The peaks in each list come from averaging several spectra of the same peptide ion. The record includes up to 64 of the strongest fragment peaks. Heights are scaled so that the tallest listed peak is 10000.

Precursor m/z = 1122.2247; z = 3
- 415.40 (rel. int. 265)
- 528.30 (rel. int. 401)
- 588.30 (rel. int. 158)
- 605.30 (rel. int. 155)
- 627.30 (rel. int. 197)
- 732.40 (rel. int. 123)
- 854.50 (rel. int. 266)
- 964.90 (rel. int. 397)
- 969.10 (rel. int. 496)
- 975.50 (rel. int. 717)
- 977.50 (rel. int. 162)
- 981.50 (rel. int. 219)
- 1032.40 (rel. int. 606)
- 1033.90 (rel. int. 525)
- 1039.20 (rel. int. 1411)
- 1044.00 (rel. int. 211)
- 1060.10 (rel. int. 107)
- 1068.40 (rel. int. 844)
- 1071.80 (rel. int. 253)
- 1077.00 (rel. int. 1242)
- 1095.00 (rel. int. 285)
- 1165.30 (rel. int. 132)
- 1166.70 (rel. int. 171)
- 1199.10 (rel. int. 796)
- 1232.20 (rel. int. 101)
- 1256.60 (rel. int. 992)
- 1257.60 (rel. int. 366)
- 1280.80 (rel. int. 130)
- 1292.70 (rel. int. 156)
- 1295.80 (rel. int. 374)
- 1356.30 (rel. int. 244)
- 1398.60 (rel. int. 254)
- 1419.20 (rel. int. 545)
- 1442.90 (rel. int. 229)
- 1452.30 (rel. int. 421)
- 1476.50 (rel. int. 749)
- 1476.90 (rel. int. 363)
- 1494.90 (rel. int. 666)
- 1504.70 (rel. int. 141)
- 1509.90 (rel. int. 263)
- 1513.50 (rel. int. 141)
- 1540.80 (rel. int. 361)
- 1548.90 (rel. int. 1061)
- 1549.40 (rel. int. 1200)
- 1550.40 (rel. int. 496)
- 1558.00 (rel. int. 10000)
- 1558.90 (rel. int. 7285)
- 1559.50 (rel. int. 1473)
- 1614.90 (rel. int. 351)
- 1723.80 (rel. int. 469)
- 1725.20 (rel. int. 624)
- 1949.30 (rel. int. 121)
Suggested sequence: HLPDEFDDYVANPKPNGYQSIHTVVLGPGGK (confidence 90%)
Modifications: none | Elemental formula: C152H226N40O47 | Theoretical neutral mass: 3363.6524 Da | Taxon: Escherichia coli | Order taken from the database: P3-D7, Y9-A11, P13-K14, P15-Y18, Q19-V24, G27-K31
Peak annotations: {"y5": 415.40, "y6": 528.30, "y7": 627.30, "y13": 1292.70, "y17": 1723.80, "y19^2+": 975.50, "y20^2+": 1032.40, "y23^2+": 1199.10, "y24^2+": 1256.60, "y29^2+": 1558.00, "y29^3+": 1039.20, "y30^3+": 1077.00, "b7": 854.50, "b25^2+": 1419.20, "y27-H2O^2+": 1442.90, "y29-H2O^2+": 1548.90, "b12-H2O": 1398.60}

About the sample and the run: The sample comes from Escherichia coli. Fragmentation method: CID. Expect fragment mass errors of up to 0.5 m/z.